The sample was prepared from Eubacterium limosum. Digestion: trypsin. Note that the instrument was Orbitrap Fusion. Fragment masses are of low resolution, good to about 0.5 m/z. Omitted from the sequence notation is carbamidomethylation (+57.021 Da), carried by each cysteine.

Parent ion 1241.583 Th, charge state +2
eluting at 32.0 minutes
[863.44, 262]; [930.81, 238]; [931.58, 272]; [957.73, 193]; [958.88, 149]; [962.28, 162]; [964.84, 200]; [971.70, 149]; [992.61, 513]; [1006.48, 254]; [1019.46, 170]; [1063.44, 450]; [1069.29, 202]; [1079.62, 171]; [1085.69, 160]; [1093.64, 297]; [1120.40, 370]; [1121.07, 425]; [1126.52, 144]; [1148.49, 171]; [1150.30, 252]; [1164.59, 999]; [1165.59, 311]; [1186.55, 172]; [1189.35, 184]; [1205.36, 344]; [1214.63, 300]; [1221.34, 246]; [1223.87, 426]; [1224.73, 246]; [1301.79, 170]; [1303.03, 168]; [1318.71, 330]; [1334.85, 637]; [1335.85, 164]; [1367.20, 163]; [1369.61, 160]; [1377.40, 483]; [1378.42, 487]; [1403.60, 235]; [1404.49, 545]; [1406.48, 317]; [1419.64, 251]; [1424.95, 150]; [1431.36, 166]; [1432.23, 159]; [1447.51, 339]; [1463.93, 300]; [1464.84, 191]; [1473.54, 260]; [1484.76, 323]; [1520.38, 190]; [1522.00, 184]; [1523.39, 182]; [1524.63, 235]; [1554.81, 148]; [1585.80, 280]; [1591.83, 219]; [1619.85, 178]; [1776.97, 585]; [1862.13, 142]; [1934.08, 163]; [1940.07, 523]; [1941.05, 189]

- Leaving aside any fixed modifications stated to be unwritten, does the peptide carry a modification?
  None to report.

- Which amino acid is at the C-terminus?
  Arginine (R)

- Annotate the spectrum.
  992.61  y9
1063.44  y10 +A
1164.59  y11 +T
1334.85  y13 +GI
1463.93  y14 +E
1591.83  y15 +Q
1776.97  y17 +GQ
1940.07  y18 +Y
1019.46  b8
1148.49  b9 +E
1318.71  b11 +GI
1419.64  b12 +T
1619.85  b14 +AE
1934.08  b17 +ANE
1301.79  b11-NH3
863.44  y8 or a7
1165.59  y11 isotope
1335.85  y13 isotope
1464.84  y14 isotope
1941.05  y18 isotope

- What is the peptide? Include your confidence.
  WNEIYGQQEGITAEANEAFVGR (prob. 99%)

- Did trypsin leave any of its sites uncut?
  No missed cleavages.